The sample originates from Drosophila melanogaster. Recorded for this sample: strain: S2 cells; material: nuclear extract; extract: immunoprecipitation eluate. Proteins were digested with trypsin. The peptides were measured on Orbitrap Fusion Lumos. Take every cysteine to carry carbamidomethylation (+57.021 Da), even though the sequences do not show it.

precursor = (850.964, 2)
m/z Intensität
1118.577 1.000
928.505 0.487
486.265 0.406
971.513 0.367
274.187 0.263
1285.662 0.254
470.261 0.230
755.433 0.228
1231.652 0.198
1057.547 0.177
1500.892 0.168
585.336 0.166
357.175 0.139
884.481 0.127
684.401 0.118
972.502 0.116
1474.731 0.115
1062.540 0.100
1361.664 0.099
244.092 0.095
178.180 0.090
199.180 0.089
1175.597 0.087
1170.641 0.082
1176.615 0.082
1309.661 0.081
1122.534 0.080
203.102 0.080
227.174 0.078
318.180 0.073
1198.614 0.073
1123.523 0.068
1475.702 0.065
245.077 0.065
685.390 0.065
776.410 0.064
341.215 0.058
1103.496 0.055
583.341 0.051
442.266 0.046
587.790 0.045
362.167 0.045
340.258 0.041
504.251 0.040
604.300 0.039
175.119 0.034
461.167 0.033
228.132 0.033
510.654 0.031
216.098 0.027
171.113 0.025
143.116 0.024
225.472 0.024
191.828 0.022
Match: LINEIFSEAVVPDVR (confidence 99%)
Modifications: none
Monoisotopic mass: 1699.9145 Da
Intensity explained: 59%
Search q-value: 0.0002
Protein match: Brahma-associated protein 111kD (Bap111, Q9BIW6)
Location: 227-241
Residues whose order the peaks leave open: P12-D13
Peak labels: 143.116: int AV-CO | 171.113: int AV | 175.119: y1 | 199.180: a2 | 216.098: int NE-CO | 227.174: b2 | 228.132: int IN | 244.092: int NE | 274.187: y2 | 341.215: b3 | 357.175: int INE | 442.266: a4 | 470.261: b4 | 486.265: y4 | 583.341: b5 | 585.336: y5 | 684.401: y6 | 755.433: y7 | 884.481: y8 | 971.513: y9 | 1118.577: y10 | 1198.614: b11-NH3 | 1231.652: y11 | 1474.731: y13